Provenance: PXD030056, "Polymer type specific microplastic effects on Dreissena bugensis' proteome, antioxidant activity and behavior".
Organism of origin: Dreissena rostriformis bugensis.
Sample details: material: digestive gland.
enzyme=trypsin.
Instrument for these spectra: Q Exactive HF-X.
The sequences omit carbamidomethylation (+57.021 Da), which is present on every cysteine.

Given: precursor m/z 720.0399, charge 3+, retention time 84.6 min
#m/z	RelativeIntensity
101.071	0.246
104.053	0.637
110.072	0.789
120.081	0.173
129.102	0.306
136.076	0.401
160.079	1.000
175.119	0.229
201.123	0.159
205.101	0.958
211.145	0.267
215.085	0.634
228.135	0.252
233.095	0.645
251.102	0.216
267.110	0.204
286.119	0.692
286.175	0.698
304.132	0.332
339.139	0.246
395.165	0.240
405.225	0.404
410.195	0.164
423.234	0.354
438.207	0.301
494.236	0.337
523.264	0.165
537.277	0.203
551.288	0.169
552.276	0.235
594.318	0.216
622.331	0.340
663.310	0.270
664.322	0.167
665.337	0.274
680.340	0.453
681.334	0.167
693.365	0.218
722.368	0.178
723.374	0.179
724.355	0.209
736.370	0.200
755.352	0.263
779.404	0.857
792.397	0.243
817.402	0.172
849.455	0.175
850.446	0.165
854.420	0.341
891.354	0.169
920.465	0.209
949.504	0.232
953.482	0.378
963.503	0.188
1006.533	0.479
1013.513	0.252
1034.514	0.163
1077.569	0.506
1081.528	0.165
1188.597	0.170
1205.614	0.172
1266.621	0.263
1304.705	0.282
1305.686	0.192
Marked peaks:
y3	286.175
y4	423.234
y5	552.276
y6	680.340
y7	779.404
y9	949.504
y10	1006.533
y11	1077.569
y12	1205.614
y13	1304.705
y19++	963.503
b2	233.095
b3	304.132
b7	755.352
b8	854.420
b9	953.482
b10	1081.528
b13	1266.621
y4-H2O	405.225
y6-NH3	663.310
y12-NH3	1188.597
y12-H2O++	594.318
b2-H2O	215.085
b3-H2O	286.119
a2	205.101
internal IS	201.123
internal PL	211.145
internal VQ	228.135
internal EH	267.110
internal SNH	339.139
internal QEH	395.165
internal SNHV	438.207
internal VQEH	494.236
immonium Q	101.071
immonium M	104.053
immonium H	110.072
Ranking:
  MTAISNHVVQAGGIVQEHPLG (99%)
PTMs: none | Calculated monoisotopic mass: 2157.1001 Da | Mass error: -1.0 ppm | Intensity explained: 67% | Cleavages seen: 14 of 20 | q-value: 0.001 | Cleavage: one end was not made by the enzyme | Stretches of unproven order: M1-T2, I4-H7, P19-G21